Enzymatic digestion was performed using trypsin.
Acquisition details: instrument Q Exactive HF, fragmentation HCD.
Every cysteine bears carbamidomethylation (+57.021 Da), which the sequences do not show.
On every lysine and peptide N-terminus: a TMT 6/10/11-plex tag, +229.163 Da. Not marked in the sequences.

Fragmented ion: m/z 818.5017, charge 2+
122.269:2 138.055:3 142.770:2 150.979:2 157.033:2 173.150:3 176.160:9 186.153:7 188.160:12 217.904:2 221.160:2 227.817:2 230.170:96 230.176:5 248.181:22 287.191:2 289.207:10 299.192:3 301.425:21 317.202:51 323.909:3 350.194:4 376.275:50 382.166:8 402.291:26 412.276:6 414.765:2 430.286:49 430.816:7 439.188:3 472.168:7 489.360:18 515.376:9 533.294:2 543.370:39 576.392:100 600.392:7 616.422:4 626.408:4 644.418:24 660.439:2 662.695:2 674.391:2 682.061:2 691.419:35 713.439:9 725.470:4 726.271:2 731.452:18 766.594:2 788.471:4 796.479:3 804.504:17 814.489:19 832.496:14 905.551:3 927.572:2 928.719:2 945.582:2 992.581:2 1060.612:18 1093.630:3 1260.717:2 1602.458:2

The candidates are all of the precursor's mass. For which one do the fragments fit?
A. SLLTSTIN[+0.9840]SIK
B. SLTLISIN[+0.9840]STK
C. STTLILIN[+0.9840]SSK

A - SLLTSTIN[+0.9840]SIK.

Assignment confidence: secure, 99%
Peak annotations: intact tag at 230.170, a(1) at 289.207, b(1) at 317.202, y(1) at 376.275, a(2) at 402.291, b(2)-H2O at 412.276, b(2) at 430.286, y(2) at 489.360, a(3) at 515.376, b(3) at 543.370, y(3) at 576.392, a(4) at 616.422, b(4)-H2O at 626.408, b(4) at 644.418, y(4)-NH3 at 674.391, y(4) at 691.419, b(5)-H2O at 713.439, b(5) at 731.452, y(5) at 804.504, b(6)-H2O at 814.489, b(6) at 832.496, y(6) at 905.551, b(7)-H2O at 927.572, b(7) at 945.582, y(7) at 992.581, b(8) at 1060.612, y(8) at 1093.630, b(10) at 1260.717